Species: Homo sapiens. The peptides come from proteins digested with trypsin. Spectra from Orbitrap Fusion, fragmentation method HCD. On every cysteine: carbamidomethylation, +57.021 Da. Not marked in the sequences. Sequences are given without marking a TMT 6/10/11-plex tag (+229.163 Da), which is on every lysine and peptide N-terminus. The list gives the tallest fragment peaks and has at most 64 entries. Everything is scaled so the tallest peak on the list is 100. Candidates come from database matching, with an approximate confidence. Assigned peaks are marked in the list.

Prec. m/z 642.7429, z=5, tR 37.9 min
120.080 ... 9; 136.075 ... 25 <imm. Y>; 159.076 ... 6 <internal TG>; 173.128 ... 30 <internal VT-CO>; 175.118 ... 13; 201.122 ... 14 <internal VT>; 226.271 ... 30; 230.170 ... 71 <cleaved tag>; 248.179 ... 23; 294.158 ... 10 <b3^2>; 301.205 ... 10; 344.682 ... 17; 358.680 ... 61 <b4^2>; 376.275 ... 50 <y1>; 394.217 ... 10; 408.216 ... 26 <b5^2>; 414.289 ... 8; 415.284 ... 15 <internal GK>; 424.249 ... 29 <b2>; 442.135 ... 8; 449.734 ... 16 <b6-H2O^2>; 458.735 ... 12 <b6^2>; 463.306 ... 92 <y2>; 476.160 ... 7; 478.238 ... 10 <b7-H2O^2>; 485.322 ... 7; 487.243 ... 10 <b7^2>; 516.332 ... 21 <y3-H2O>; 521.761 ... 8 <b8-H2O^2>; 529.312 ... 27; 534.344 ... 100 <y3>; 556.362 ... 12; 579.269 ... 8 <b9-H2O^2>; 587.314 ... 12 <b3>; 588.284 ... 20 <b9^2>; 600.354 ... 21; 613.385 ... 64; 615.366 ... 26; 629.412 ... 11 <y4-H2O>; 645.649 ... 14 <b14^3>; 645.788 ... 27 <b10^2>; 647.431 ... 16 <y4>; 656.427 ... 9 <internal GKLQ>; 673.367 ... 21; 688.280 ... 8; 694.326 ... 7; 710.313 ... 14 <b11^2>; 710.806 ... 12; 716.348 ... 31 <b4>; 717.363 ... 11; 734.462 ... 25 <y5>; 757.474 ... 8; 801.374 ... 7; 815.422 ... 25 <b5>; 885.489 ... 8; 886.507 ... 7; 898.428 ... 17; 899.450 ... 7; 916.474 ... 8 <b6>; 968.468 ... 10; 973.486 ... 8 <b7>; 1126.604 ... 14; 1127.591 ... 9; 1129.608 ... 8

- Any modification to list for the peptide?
  No.

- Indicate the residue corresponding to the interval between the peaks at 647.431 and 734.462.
  Observed difference: 87.031. Matching residue: serine (S). Residue mass: 87.032.

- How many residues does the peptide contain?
  The peptide has 25 residues.

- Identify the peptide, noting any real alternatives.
  GHYEVTGSDDETGKLQGSGVSLASK (confidence 99%)